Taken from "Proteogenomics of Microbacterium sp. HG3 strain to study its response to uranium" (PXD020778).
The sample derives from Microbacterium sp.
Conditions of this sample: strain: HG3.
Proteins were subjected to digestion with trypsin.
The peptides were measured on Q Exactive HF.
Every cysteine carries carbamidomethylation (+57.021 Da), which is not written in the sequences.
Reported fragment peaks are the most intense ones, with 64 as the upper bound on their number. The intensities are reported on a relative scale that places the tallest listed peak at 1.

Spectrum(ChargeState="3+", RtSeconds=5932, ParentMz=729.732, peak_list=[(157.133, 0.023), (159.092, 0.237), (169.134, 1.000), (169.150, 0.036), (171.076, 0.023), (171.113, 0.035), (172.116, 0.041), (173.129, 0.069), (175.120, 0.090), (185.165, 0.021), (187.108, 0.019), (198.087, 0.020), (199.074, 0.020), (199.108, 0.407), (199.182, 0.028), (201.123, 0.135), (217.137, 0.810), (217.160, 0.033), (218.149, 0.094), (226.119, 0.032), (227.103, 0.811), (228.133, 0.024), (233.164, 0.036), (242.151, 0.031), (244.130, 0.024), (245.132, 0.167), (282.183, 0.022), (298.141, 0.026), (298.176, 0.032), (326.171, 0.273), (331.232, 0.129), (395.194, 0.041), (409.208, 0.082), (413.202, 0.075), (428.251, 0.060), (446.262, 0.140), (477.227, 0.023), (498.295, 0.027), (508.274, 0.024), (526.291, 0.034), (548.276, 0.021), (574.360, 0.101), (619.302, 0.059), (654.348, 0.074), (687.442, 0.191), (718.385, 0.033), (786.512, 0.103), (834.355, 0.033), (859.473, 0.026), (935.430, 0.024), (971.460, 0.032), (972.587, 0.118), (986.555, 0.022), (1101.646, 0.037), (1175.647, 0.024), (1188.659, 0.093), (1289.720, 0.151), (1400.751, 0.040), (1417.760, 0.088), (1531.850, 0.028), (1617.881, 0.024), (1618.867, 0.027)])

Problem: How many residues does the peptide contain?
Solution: Peptide length = 19 residues.

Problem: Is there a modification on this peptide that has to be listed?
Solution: Modifications to report: none.

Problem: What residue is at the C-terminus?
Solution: Lysine, symbol K.

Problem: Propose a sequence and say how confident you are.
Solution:
1) IMPEVSLQTSEWVLKDLAK | 0.99

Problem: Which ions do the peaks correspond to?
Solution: 159.092 = immonium W; 187.108 = internal VS; 199.108 = internal PE-CO; 201.123 = y2-NH3; 217.137 = a2; 218.149 = y2; 227.103 = internal PE; 242.151 = internal LQ; 244.130 = internal KD; 245.132 = b2; 326.171 = internal PEV; 331.232 = y3; 413.202 = internal PEVS; 428.251 = y4-H2O; 446.262 = y4; 526.291 = internal PEVSL; 574.360 = y5; 654.348 = internal PEVSLQ; 687.442 = y6; 786.512 = y7; 972.587 = y8; 1101.646 = y9; 1188.659 = y10; 1289.720 = y11; 1400.751 = y12-NH3; 1417.760 = y12; 1617.881 = y14

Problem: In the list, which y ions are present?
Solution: y2, y3, y4, y5, y6, y7, y8, y9, y10, y11, y12 and y14.

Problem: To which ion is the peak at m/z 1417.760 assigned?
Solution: The signal at m/z 1417.760 is annotated y12: the last 12 residues (QTSEWVLKDLAK), charge 1+.

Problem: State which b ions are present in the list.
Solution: b2.